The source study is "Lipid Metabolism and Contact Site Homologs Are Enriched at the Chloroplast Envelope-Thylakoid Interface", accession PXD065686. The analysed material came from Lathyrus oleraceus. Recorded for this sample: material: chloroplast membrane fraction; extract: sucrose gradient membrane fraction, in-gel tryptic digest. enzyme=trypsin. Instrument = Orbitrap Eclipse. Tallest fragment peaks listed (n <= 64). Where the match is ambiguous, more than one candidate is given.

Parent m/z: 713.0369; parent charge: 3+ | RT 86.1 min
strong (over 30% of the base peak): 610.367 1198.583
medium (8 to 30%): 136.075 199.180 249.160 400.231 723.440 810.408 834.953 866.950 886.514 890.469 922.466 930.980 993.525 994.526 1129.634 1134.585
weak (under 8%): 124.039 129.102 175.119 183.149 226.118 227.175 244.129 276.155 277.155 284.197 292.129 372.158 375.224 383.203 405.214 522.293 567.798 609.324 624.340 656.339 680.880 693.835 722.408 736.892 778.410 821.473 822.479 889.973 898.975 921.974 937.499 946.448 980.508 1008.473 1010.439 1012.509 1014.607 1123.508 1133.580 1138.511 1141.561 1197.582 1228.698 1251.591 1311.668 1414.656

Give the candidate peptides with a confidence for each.
  IYQLM[Oxidation]DEVDKYIPIPQR	high

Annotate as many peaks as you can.
| m/z | ion |
|---|---|
| 175.119 | y1 +R |
| 400.231 | y3 +PQ |
| 610.367 | y5 +PI |
| 886.514 | y7 +YI |
| 1014.607 | y8 +K |
| 1129.634 | y9 +D |
| 1228.698 | y10 +V |
| 736.892 | y12++ +DE |
| 810.408 | y13++ +M[Oxidation] |
| 866.950 | y14++ +L |
| 930.980 | y15++ +Q |
| 1012.509 | y16++ +Y |
| 277.155 | b2 +IY |
| 405.214 | b3 +Q |
| 1008.473 | b8 |
| 1251.591 | b10 +DK |
| 1414.656 | b11 +Y |
| 383.203 | y3-NH3 |
| 778.410 | y13-CH4SO++ |
| 834.953 | y14-CH4SO++ |
| 898.975 | y15-CH4SO++ |
| 921.974 | y15-H2O++ |
| 922.466 | y15-NH3++ |
| 980.508 | y16-CH4SO++ |
| 249.160 | a2 |
| 226.118 | internal PQ |
| 244.129 | internal DK |
| 292.129 | internal YQ |
| 136.075 | imm Y |
Probably co-isolated: ILGM[Oxidation]GDVLSFVEK (2+, m/z 712.38): b2 227.175, y2 276.155, b3 284.197, y3 375.224, y4 522.293, y5 609.324, y6 722.408, y7 821.473, y9 993.525, y11 1197.582